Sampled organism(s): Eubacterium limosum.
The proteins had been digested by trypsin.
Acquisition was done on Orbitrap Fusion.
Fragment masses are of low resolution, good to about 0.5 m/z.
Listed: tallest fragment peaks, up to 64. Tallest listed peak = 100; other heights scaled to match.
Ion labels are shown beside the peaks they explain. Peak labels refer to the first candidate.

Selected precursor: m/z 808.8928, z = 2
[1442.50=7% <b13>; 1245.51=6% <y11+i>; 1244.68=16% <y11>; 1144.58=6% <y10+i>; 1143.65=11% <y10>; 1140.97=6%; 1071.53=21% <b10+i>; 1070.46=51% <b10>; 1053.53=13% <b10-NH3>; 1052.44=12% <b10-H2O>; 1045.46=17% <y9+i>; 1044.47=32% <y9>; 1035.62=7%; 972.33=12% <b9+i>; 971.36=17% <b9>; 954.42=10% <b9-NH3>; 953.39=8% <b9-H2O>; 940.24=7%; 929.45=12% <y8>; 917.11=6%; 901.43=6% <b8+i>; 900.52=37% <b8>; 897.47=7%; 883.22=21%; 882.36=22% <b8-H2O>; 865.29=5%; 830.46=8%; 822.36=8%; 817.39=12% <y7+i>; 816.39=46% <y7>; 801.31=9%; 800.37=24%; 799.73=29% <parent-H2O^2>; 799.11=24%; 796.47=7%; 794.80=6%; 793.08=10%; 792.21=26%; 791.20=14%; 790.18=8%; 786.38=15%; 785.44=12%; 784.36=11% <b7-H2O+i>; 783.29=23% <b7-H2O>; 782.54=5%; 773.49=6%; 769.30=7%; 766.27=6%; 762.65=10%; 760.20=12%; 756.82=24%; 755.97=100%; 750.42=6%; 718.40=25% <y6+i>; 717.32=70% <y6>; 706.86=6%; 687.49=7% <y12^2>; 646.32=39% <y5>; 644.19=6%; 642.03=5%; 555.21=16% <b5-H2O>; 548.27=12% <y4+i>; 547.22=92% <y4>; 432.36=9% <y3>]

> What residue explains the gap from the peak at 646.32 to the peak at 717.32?
A residue mass of 71.04, that of alanine (A), matches the observed gap of 71.00.

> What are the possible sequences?
#1 NEETVDIVAVDEQR (0.99)

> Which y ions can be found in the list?
y3, y4, y5, y6, y7, y8, y9, y10, y11 and y12.

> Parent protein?
ATP-binding protein (PTZ04_01890, A0ABT5UKL0), residues 384 to 397; number of other genes with the same peptide: 2.

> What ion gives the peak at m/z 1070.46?
The signal at m/z 1070.46 is annotated b10: the first 10 residues (NEETVDIVAV), charge 1+.

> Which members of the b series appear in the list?
b8, b9, b10 and b13.